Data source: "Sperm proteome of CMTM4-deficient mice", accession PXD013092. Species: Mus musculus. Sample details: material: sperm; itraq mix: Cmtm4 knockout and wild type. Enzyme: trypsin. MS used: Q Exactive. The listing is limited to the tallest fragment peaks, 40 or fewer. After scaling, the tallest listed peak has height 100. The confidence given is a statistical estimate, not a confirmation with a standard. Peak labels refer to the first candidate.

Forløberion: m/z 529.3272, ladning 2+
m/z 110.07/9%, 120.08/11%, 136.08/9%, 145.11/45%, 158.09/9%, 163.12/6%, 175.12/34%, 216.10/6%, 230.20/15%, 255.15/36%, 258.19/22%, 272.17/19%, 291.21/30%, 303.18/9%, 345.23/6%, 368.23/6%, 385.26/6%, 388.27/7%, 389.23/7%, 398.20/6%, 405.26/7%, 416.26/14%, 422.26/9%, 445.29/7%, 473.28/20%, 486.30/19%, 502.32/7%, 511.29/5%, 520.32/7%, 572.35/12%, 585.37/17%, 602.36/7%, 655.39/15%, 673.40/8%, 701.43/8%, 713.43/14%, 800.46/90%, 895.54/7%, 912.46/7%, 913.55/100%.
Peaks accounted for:
175.12: y1 +R
272.17: y2 +P
385.26: y3 +L
486.30: y4 +T
585.37: y5 +V
713.43: y6 +Q
800.46: y7 +S
258.19: b1 +[iTRAQ4plex]-L
345.23: b2 +S
473.28: b3 +Q
572.35: b4 +V
673.40: b5 +T
158.09: y1-NH3
255.15: y2-NH3
368.23: y3-NH3
655.39: b5-H2O
230.20: a1
445.29: a3
520.32: prec-H2O 2+
216.10: int(SQ)
145.11: whole tag
Peptide matches:
- [iTRAQ4plex]-LSQVTLPR (confident, 99%)
Mods: an iTRAQ 4-plex tag on the N-terminus; Formula: C44[13C]3H84N13[15N]O13; Calculated monoisotopic mass: 1056.6413 Da; Protein match: Leucine rich repeat containing 37A (Lrrc37a, B1AWG4); Location: 1382-1389; Order not fixed by the main ion series: none